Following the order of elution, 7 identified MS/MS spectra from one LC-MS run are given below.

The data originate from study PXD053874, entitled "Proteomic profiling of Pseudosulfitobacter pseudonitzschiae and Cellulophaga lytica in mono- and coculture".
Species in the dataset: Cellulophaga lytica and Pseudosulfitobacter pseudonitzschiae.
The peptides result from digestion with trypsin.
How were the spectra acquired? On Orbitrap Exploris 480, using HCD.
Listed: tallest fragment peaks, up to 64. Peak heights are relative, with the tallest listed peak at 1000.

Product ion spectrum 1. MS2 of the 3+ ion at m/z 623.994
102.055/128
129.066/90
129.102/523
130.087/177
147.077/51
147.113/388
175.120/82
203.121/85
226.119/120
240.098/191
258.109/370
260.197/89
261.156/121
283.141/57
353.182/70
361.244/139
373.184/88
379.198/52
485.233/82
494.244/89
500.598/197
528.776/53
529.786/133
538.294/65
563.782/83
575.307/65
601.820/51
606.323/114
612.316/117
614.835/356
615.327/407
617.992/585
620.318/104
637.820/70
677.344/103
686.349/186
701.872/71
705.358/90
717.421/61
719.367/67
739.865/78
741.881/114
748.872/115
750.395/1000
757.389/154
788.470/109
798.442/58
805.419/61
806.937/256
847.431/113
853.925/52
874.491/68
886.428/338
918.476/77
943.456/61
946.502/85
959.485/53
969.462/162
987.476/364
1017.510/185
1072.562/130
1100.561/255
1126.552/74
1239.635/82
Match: EQLPKADRNEVSELNK
Assignment confidence: high
Other contenders: none close
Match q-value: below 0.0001; Source protein: Tetratricopeptide TPR_1 repeat-containing protein (Celly_2286, F0RGB5); Residues whose order the peaks leave open: E1-Q2, A6-E13
Fragment annotation: 102.055 [a1] | 129.102 [y1-H2O] | 130.087 [y1-NH3] | 147.113 [y1] | 240.098 [b2-H2O] | 258.109 [b2] | 261.156 [y2] | 353.182 [b3-H2O] | 500.598 [y13³⁺] | 538.294 [y14³⁺] | 617.992 [precursor-H2O³⁺] | 637.820 [y11²⁺] | 701.872 [y12²⁺] | 739.865 [b13-H2O²⁺] | 741.881 [y13-NH3²⁺] | 748.872 [b13²⁺] | 750.395 [y13²⁺] | 805.419 [b14²⁺] | 806.937 [y14²⁺] | 853.925 [b15-NH3²⁺]

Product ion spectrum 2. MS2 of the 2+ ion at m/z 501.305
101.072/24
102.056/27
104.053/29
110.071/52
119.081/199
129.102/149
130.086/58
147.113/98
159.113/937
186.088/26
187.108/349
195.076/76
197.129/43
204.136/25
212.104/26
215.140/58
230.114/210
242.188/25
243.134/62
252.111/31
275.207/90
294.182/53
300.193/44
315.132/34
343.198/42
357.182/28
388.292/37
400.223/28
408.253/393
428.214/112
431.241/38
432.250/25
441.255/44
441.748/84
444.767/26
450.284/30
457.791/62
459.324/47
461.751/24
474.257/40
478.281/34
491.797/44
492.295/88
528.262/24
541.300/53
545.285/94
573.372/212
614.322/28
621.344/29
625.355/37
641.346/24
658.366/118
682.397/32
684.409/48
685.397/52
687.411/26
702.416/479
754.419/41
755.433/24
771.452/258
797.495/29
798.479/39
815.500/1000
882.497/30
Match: SVIENALKK
Assignment confidence: very high
Other contenders: none close
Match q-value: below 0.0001; Source protein: ATPase AAA-2 domain protein (Celly_2413, F0RHG4); Residues whose order the peaks leave open: N5-A6
Fragment annotation: 102.056 [E immonium] | 129.102 [y1-H2O] | 130.086 [y1-NH3] | 147.113 [y1] | 159.113 [a2] | 186.088 [internal-NA] | 187.108 [b2] | 215.140 [internal-IE-CO] | 242.188 [internal-LK] | 243.134 [internal-IE] | 275.207 [y2] | 300.193 [b3] | 315.132 [internal-ENA] | 343.198 [y6-NH3²⁺] | 388.292 [y3] | 408.253 [y7²⁺] | 428.214 [internal-IENA] | 457.791 [y8²⁺] | 492.295 [precursor-H2O²⁺] | 573.372 [y5] | 684.409 [y6-H2O] | 702.416 [y6] | 797.495 [y7-H2O] | 798.479 [y7-NH3] | 815.500 [y7]
Likely co-fragmented peptide: TQLINHFK/2 at m/z 500.78, with 230.114 [b2] | 294.182 [y2] | 431.241 [y3] | 545.285 [y4] | 658.366 [y5] | 771.452 [y6]

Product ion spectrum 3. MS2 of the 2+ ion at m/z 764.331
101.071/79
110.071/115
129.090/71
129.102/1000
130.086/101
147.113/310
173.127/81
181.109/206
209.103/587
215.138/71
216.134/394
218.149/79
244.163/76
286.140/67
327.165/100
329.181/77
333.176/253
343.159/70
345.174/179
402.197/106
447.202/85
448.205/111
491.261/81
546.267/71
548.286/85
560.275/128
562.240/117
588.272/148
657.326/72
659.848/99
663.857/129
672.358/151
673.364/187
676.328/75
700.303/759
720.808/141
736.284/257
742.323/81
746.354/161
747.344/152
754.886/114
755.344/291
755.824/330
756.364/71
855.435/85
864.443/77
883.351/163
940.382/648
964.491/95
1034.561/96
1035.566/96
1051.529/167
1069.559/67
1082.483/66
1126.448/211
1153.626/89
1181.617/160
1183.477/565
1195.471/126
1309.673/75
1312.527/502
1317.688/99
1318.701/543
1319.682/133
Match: SKEGWGFC[+71.0371]NDGEK
Assignment confidence: high
Other contenders: none close
Source protein: Glutamine cyclotransferase (Celly_2663, F0R9Y5)
Fragment annotation: 129.102 [y1-H2O] | 130.086 [y1-NH3] | 147.113 [y1] | 216.134 [b2] | 327.165 [b3-H2O] | 333.176 [y3] | 345.174 [b3] | 402.197 [b4] | 448.205 [y4] | 560.275 [a5] | 562.240 [y5] | 588.272 [b5] | 720.808 [y12²⁺] | 736.284 [y6] | 755.824 [precursor-NH3²⁺] | 883.351 [y7] | 940.382 [y8] | 1126.448 [y9] | 1183.477 [y10] | 1195.471 [b10] | 1312.527 [y11]

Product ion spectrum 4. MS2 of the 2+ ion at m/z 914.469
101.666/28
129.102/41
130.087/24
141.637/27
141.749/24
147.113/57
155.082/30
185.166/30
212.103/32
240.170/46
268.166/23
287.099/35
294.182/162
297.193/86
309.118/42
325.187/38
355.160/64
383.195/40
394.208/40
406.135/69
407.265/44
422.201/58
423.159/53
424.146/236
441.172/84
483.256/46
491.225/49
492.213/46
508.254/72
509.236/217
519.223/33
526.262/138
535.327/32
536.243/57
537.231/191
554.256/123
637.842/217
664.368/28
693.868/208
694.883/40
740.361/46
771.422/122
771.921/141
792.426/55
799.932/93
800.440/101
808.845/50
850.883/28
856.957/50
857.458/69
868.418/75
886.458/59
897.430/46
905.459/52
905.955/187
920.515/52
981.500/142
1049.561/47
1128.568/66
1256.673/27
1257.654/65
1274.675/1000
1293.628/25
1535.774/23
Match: DNGPGIPQEKQEQIFK
Assignment confidence: very high
Other contenders: none close
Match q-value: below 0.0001; Source protein: histidine kinase (Celly_1787, F0RBX6); Residues whose order the peaks leave open: P4-G5, P7-Q8
Fragment annotation: 129.102 [y1-H2O] | 130.087 [y1-NH3] | 147.113 [y1] | 155.082 [internal-GP] | 212.103 [internal-GPG] | 268.166 [internal-PGI] | 287.099 [b3] | 294.182 [y2] | 325.187 [internal-GPGI] | 355.160 [internal-PQE] | 407.265 [y3] | 423.159 [b5-H2O] | 424.146 [b5-NH3] | 441.172 [b5] | 483.256 [internal-PQEK] | 526.262 [a6] | 535.327 [y4] | 536.243 [b6-H2O] | 537.231 [b6-NH3] | 554.256 [b6] | 637.842 [y10²⁺] | 664.368 [y5] | 740.361 [internal-PQEKQE] | 771.422 [y13²⁺] | 771.921 [y13²⁺ 13C] | 792.426 [y6] | 799.932 [y14²⁺] | 800.440 [y14²⁺ 13C] | 856.957 [y15²⁺] | 857.458 [y15²⁺ 13C] | 905.459 [precursor-H2O²⁺] | 905.955 [precursor-NH3²⁺] | 920.515 [y7] | 1049.561 [y8] | 1256.673 [y10-H2O] | 1257.654 [y10-NH3] | 1274.675 [y10]

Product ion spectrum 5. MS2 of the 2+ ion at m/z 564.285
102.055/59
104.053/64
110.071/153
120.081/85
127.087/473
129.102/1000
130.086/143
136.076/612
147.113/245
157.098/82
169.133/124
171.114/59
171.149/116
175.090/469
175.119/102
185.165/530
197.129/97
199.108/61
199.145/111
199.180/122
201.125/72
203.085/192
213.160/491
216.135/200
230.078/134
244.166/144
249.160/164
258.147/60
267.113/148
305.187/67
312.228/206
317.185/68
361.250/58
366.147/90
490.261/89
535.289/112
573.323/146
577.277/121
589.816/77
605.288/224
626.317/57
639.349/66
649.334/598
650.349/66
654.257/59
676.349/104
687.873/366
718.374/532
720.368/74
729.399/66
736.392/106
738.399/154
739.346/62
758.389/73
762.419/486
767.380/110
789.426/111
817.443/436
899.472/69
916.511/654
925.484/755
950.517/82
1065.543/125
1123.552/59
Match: AMYINC[+71.0371]TLK
Assignment confidence: high
Other contenders: none close
Source protein: NADPH-dependent FMN reductase-like domain-containing protein (Celly_3132, F0RDZ4)
Fragment annotation: 104.053 [M immonium] | 129.102 [y1-H2O] | 130.086 [y1-NH3] | 136.076 [Y immonium] | 147.113 [y1] | 175.090 [a2] | 203.085 [b2] | 366.147 [b3] | 535.289 [y4] | 649.334 [y5] | 762.419 [y6] | 925.484 [y7]

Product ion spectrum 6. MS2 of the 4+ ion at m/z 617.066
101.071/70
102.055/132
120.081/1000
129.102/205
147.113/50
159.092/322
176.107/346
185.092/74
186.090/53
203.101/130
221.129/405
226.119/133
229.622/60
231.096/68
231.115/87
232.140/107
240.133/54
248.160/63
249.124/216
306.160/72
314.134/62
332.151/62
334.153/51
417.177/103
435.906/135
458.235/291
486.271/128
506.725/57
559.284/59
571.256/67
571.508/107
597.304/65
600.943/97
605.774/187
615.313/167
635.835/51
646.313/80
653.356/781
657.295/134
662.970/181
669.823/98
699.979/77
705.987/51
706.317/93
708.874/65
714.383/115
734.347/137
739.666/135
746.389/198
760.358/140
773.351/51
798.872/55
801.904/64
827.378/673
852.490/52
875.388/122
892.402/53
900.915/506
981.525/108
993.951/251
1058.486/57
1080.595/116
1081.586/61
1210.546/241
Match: EFKVEVNQGEPQVEYKEALTK
Assignment confidence: high
Other contenders: none close
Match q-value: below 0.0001; Source protein: Elongation factor G (fusA, F0REZ0); Residues whose order the peaks leave open: E1-Q8, G9-E10, P11-Q12, Y15-L19
Fragment annotation: 101.071 [Q immonium] | 102.055 [a1] | 120.081 [F immonium] | 129.102 [y1-H2O] | 147.113 [y1] | 248.160 [y2] | 249.124 [a2] | 435.906 [y11³⁺] | 486.271 [b4-H2O] | 615.313 [b5-H2O] | 653.356 [y11²⁺] | 708.874 [y12-H2O²⁺] | 714.383 [b6-H2O] | 746.389 [y13²⁺] | 798.872 [b14-NH3²⁺] | 801.904 [y14-NH3²⁺] | 852.490 [y7] | 981.525 [y8] | 1080.595 [y9]
Likely co-fragmented peptide: FTTEWFGEEKPTHDNSTPEGR/4 at m/z 617.03, with 232.140 [y2] | 458.235 [y4] | 559.284 [y5] | 646.313 [y6] | 760.358 [y7] | 875.388 [y8] | 1210.546 [y11]

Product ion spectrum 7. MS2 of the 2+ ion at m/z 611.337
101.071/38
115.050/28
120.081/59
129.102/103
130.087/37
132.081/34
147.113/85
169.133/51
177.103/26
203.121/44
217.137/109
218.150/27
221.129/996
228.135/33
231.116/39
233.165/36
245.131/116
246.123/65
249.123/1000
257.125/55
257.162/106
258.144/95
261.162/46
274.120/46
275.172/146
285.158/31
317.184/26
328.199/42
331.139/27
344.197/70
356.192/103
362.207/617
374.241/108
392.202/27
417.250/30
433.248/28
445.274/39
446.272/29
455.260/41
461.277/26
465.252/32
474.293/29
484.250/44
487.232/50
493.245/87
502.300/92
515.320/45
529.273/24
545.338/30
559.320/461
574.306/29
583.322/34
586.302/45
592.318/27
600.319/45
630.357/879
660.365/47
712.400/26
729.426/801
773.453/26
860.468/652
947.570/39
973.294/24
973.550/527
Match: TFLMVAGGAVQK
Assignment confidence: very high
Other contenders: none close
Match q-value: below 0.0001; Source protein: Butyryl-CoA dehydrogenase (Celly_2543, F0RIL6); Residues whose order the peaks leave open: T1-F2
Fragment annotation: 101.071 [Q immonium] | 115.050 [internal-GG] | 120.081 [F immonium] | 129.102 [y1-H2O] | 130.087 [y1-NH3] | 147.113 [y1] | 217.137 [internal-LM-CO] | 221.129 [a2] | 228.135 [internal-VQ] | 231.116 [b2-H2O] | 233.165 [internal-FL-CO] | 245.131 [internal-LM] | 249.123 [b2] | 257.125 [internal-AGGA] | 257.162 [y2-H2O] | 258.144 [y2-NH3] | 261.162 [internal-FL] | 275.172 [y2] | 285.158 [internal-VAGG] | 344.197 [b3-H2O] | 356.192 [internal-GAVQ] | 362.207 [b3] | 374.241 [y3] | 392.202 [internal-FLM] | 445.274 [y4] | 465.252 [a4] | 493.245 [b4] | 502.300 [y5] | 559.320 [y6] | 574.306 [b5-H2O] | 592.318 [b5] | 630.357 [y7] | 712.400 [y8-NH3] | 729.426 [y8] | 860.468 [y9] | 973.550 [y10]
Likely co-fragmented peptide: AEMVKDDAVVIDVGITR/3 at m/z 610.99, with 446.272 [y4] | 545.338 [y5] | 660.365 [y6] | 773.453 [y7]